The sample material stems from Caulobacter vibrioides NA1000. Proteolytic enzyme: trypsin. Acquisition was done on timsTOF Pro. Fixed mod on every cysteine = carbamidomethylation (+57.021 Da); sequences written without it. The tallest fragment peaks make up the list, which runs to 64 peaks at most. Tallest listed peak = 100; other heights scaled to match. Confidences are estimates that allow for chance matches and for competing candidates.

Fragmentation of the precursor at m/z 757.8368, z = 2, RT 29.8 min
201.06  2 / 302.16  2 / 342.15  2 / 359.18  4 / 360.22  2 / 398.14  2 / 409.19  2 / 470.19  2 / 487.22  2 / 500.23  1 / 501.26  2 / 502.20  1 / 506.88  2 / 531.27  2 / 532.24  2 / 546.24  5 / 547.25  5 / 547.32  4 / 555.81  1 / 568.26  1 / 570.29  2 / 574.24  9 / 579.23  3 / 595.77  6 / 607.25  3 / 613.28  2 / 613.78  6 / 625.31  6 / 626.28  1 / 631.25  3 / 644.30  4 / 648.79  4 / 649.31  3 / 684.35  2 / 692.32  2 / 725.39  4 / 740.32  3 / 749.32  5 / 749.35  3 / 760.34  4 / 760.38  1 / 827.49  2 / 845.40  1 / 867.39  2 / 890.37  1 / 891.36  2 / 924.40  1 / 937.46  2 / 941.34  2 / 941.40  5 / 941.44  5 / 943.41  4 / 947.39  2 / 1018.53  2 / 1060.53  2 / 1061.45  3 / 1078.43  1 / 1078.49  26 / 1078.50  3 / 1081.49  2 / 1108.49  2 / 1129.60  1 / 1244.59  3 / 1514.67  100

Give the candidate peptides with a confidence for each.
MSAFHGQMGMYVR - 99%

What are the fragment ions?
- 574.24: b5
- 613.28: y10^2
- 625.31: y5
- 648.79: y11^2
- 692.32: y12^2
- 749.32: p-NH3^2
- 867.39: y7-NH3
- 890.37: b8
- 924.40: y8-NH3
- 941.44: y8
- 947.39: b9
- 1061.45: y9-NH3
- 1078.43: b10
- 1078.49: y9
- 1514.67: p

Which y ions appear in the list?
y5, y8, y9, y10, y11 and y12.